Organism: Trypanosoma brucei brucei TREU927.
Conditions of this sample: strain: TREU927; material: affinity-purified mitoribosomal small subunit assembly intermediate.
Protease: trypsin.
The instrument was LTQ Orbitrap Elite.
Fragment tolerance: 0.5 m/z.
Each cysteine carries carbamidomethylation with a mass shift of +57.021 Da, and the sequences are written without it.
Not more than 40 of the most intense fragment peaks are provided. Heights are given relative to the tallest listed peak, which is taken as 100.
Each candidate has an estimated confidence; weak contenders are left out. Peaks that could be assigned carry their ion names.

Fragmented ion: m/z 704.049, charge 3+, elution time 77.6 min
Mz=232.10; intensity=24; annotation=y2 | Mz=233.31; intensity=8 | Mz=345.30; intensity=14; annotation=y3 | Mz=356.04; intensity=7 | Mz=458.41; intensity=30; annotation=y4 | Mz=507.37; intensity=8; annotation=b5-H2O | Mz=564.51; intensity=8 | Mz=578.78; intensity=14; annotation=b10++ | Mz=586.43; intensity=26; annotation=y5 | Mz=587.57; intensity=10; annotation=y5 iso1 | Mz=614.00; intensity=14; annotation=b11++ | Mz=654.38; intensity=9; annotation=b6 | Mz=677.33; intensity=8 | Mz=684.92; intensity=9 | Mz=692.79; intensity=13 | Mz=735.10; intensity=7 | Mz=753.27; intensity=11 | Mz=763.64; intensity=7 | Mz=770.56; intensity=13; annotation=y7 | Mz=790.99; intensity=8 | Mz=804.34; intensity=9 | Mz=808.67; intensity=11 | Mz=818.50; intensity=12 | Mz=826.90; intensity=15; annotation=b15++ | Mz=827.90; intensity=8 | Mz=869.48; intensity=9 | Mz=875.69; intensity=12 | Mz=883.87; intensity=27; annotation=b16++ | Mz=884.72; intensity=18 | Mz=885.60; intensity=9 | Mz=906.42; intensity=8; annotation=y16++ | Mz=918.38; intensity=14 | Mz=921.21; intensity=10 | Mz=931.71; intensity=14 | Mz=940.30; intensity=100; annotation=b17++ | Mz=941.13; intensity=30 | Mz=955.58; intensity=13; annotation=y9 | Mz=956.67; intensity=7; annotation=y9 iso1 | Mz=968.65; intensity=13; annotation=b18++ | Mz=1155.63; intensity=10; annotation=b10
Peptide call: GKLPEEVECIANALQLLGR - confident
Formula: C91H156N26O29S
Monoisotopic mass: 2109.1252 Da
Bonds covered: 10 of 18
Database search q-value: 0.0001
Protein's organism: Trypanosoma brucei
Neutral mass: 2109.125 Da
Residues whose order the peaks leave open: G1-L3, P4-E6, V7-I10, A13-L14